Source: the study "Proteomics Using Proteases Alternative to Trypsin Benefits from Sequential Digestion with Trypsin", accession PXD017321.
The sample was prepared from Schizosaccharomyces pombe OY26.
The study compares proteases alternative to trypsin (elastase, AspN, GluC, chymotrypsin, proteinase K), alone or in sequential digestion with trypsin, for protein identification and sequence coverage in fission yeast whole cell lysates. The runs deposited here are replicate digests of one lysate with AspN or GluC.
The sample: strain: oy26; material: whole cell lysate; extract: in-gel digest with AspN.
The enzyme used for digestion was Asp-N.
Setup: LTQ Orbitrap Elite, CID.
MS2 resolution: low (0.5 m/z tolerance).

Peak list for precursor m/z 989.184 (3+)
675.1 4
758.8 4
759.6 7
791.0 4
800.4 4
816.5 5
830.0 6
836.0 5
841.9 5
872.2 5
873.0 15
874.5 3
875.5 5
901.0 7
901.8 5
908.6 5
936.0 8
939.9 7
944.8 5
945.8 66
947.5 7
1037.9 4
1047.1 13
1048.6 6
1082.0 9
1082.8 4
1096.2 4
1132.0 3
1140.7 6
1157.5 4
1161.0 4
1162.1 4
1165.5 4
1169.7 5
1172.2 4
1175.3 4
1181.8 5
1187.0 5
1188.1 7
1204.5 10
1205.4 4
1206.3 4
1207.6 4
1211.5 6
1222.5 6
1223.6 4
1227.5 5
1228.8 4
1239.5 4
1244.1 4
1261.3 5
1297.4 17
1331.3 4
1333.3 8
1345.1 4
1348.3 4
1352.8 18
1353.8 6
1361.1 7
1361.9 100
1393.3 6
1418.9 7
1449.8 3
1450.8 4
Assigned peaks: [(874.5, "y8"), (1165.5, "y11 +SGF"), (1222.5, "y12 +G"), (1449.8, "y15 +GGL"), (1169.7, "b11"), (1082.0, "b22^2"), (1204.5, "y12-18"), (1205.4, "y12-18 isotope"), (1223.6, "y12 isotope")]
Top hit: DISFPVIVRAAYALGGLGSGFADNEAELI
Reliability: high, 90%
Intensity explained: 9%; Cleavages seen: 6 of 28; Protein's organism: Schizosaccharomyces pombe; Observed mass: 2964.530 Da; Order taken from the database: D1-A11, Y12-L14, G15-L17, S19-F21, D23-I29